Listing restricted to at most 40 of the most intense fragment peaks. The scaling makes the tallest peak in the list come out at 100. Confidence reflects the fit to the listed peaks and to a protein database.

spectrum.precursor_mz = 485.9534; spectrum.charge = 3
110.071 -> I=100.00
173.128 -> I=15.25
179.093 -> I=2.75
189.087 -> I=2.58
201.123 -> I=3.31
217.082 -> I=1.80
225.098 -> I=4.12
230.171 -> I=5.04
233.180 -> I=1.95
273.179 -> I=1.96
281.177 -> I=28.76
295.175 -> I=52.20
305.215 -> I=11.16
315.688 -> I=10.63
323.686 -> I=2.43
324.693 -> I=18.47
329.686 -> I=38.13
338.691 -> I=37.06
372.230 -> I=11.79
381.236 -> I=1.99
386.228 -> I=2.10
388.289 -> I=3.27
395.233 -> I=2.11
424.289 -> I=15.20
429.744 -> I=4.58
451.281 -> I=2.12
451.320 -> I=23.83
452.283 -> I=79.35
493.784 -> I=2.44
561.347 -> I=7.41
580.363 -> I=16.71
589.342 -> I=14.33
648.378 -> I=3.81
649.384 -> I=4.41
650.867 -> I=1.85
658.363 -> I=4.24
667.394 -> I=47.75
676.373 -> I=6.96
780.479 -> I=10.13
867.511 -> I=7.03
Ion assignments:
110.071 H immonium
173.128 internal SL-CO
189.087 internal SE-CO
201.123 internal SL
217.082 internal SE
225.098 internal HS
295.175 b2²⁺
305.215 cleaved tag
329.686 b3-H2O²⁺
338.691 b3²⁺
386.228 b4-H2O²⁺
395.233 b4²⁺
424.289 a1
429.744 b5-H2O²⁺
451.320 y1
452.283 b1
493.784 y6-H2O²⁺
561.347 a2
580.363 y2
589.342 b2
648.378 a3
649.384 y3-H2O
658.363 b3-H2O
667.394 y3
676.373 b3
780.479 y4
867.511 y5
Peptide call: [TMTpro]-FHSLSEK[TMTpro]
Probability correct: 99%
Lower-ranked matches: none
Modifications: a TMTpro tag on the N-terminus and a TMTpro tag on K7
Theoretical neutral mass: 1454.8379 Da
Error: +0.4 ppm
Source protein: Thioredoxin (TXN, P10599)
Termini: one end was not made by the enzyme
Stretches of unproven order: none

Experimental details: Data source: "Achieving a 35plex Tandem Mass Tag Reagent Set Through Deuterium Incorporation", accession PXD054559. Species: Homo sapiens. The enzyme used for digestion was trypsin. Note that fragmentation was by HCD.